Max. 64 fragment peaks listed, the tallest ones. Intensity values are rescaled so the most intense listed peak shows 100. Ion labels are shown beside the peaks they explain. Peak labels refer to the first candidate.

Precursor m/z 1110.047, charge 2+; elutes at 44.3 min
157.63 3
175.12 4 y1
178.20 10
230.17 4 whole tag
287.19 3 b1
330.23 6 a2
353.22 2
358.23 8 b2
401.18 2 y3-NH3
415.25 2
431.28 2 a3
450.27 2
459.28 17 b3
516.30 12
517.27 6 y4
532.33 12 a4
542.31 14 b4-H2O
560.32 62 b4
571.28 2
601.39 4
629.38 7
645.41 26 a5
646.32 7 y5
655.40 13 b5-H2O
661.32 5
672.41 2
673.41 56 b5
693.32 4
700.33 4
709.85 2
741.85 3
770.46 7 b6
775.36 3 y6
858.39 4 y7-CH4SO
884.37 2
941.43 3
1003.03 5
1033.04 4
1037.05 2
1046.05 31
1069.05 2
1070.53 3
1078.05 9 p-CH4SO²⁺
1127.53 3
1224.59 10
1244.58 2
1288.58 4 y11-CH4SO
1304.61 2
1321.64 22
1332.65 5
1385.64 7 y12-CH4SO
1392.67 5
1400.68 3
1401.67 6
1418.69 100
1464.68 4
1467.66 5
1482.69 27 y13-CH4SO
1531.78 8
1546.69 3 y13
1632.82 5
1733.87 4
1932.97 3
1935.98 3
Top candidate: [TMT6plex]-GATTLPPPSVM[Oxidation]M[Oxidation]EEVNER
Chance of being right: 0.99
Close rivals: n/a
Chemical formula: C90[13C]4H156N23[15N]O33S2
Matched intensity: 50%
Bonds covered: 10 of 17
Protein: Flavin-containing monooxygenase 1 (Fmo1, P50285)
Protein positions: 395-412
Species: Mus musculus
Residues the ladder does not order: P7-M12, V15-E17

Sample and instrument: Sample species: Mus musculus. Conditions of this sample: run type: fraction series; material: liver; genotype: Hlcs floxed; time: 24 h fasted; tmt mix: eGFP-injected control and iCre-injected Hlcs liver knockout; fraction: 23. The proteins were cleaved with trypsin. Mass spectrometer: Orbitrap Fusion Lumos. Fragmentation method: HCD.